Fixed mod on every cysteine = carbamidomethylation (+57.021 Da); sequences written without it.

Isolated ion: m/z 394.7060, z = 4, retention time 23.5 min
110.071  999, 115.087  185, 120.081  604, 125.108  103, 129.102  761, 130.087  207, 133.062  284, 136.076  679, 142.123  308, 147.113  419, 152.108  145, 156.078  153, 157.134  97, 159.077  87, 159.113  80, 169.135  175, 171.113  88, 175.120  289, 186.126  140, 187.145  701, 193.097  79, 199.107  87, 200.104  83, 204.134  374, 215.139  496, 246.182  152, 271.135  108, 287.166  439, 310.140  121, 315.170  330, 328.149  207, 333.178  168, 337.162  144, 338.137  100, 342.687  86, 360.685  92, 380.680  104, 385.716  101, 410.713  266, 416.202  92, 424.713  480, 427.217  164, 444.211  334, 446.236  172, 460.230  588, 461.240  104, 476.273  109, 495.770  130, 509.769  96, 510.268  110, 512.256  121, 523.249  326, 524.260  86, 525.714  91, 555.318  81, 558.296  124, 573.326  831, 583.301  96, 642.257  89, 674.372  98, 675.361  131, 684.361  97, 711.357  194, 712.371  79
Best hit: AQHVFQHAVPQEGK [high]
Modified residues: none
Chemical formula: C70H106N22O20
Theoretical neutral mass: 1574.7954 Da
Precursor mass error: -0.3 ppm
Bonds covered: 11 of 13
From protein: Bleomycin hydrolase (BLMH, Q13867)
Protein positions: 49-62
Measured neutral mass: 1574.795 Da
Annotation: 110.071 Imm-H, 129.102 y1-18, 120.081 Imm-F, 460.230 b8^2, 424.713 b7^2, 147.113 y1, 204.134 y2, 444.211 y4-17, 315.170 y3-18, 130.087 y1-17, 711.357 b6, 333.178 y3, 337.162 b3, 186.126 y2-18, 558.296 y5, 510.268 b9^2 13C, 271.135 y5-17^2, 461.240 y4, 583.301 b5, 509.769 b9^2, 416.202 b7-17^2, 200.104 b2

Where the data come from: The sample derives from Homo sapiens. Kidney biopsies from children and adults with idiopathic nephrotic syndrome, classified as minimal change disease or focal segmental glomerulosclerosis across three age groups, were laser-microdissected into glomeruli and tubulointerstitium and analysed by label-free proteomics. The aim was to find proteomic patterns related to histological pattern and age. Enzymatic digestion was performed using trypsin. The fragmentation method was HCD, and the measurements were made on Orbitrap Exploris 480.